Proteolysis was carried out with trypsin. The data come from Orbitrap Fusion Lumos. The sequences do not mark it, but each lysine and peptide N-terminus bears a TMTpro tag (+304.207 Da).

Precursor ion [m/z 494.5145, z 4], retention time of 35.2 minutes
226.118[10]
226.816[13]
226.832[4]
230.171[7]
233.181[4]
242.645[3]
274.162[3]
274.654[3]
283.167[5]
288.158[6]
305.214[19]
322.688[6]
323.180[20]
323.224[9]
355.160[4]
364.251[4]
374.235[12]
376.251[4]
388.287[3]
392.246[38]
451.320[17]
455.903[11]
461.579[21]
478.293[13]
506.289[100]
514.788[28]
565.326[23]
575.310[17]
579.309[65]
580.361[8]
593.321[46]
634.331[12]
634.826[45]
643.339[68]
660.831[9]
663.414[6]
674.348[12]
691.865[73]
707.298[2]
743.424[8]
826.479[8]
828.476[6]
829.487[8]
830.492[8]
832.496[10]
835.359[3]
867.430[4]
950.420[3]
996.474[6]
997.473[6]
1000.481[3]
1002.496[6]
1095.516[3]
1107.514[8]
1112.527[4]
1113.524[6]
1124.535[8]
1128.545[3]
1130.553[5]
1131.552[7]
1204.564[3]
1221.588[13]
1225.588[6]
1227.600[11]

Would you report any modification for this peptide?
The answer is no.

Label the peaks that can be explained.
ion	m/z
int. PQ	226.118
whole tag	305.214
int. PQE	355.160
a1	364.251
b1	392.246
y1	451.320
y8^3+	461.579
a2	478.293
b2	506.289
y5^2+	514.788
a3	565.326
b3-H2O	575.310
y6^2+	579.309
y2	580.361
b3	593.321
y7-H2O^2+	634.331
y7-NH3^2+	634.826
y7^2+	643.339
y8^2+	691.865
y3	743.424

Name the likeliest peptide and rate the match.
SNSPQEERYEK
How sure: confident

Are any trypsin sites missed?
1 left uncut: after R8.

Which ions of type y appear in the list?
y1, y2, y3, y5, y6, y7 and y8.

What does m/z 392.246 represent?
For m/z 392.246, the assignment is b1: the first residue (S), charge 1+.

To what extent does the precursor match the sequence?
Computed m/z 494.5149, giving -0.7 ppm error.